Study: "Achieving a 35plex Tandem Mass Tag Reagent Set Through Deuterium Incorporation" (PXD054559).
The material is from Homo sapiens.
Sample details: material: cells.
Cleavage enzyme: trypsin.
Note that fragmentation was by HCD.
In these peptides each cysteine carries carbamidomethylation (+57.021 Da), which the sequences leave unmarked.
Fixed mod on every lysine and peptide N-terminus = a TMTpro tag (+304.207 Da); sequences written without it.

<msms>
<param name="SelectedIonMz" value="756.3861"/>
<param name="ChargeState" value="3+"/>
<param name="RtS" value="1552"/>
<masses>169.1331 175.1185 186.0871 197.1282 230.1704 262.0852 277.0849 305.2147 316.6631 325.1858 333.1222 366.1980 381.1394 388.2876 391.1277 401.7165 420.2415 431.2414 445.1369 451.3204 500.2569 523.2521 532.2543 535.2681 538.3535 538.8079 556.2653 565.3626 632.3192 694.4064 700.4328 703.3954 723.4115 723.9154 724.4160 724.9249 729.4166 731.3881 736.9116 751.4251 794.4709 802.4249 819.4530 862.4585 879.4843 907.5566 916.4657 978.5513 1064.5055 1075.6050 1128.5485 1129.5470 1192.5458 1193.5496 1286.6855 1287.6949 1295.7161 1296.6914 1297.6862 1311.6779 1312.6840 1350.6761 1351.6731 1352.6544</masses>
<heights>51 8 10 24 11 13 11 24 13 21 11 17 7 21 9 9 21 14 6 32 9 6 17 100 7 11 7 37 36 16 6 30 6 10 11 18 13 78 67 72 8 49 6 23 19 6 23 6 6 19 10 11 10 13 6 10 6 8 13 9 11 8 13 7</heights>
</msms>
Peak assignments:
  169.1331 PV-CO internal
  186.0871 AN internal
  197.1282 PV internal
  262.0852 NM[Oxidation] internal
  277.0849 M[Oxidation]E internal
  305.2147 tag ion
  325.1858 PVQ internal
  333.1222 ANM[Oxidation] internal
  391.1277 NM[Oxidation]E internal
  420.2415 b1
  431.2414 y5-H2O^2
  451.3204 y1
  535.2681 b2
  565.3626 y2
  632.3192 b3
  694.4064 y3
  703.3954 a4
  731.3881 b4
  751.4251 y4
  802.4249 b5
  862.4585 y5-NH3
  879.4843 y5
  916.4657 b6
  978.5513 y6
  1075.6050 y7
  1128.5485 b8-CH4SO
  1129.5470 b8-CH4SO 13C
  1192.5458 b8
  1193.5496 b8 13C
  1351.6731 y9
Peptide: DDPVANM[Oxidation]EPVQGENK
Estimated confidence: 0.99
Could also be: none in contention
Formula: C83[13C]14H157N21[15N]4O34S
Mass error: -1.4 ppm
Intensity explained: 68%
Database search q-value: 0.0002
Protein's organism: Homo sapiens
Precursor neutral mass: 2266.136 Da
Order not shown by the fragments: M7-E8